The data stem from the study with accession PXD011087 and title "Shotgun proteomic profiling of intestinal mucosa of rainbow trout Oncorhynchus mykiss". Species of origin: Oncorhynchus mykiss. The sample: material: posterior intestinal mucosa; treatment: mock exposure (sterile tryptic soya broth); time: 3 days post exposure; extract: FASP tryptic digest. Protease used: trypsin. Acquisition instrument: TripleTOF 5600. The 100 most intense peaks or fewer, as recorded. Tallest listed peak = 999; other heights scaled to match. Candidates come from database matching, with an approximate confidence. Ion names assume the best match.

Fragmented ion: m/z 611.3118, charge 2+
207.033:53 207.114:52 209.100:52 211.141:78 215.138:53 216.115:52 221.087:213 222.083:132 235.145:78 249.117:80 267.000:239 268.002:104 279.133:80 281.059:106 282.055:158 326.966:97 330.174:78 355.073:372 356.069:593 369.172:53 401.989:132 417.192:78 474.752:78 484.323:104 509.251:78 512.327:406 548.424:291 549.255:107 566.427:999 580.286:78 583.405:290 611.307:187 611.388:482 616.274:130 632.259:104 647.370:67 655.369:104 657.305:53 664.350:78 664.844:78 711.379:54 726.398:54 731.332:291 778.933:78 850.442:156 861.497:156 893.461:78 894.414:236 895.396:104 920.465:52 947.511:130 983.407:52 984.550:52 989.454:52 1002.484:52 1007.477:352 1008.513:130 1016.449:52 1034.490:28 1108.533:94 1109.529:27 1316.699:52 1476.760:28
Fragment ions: 215.138 b_2 | 279.133 y_2 | 611.307 p^2 | 632.259 y_5 | 731.332 y_6 | 1007.477 y_8 | 1108.533 y_9 | 1109.529 y_9 13C
Peptide: LTIYVSEHPY, 0.99
Modified residues: none | Elemental formula: C58H84N12O17 | Theoretical neutral mass: 1220.6077 Da | Error: +1.1 ppm | Backbone bonds with an ion: 5 of 9 | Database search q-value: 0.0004 | Organism: Oncorhynchus mykiss | Residues whose order the peaks leave open: I3-Y4, S6-H8, P9-Y10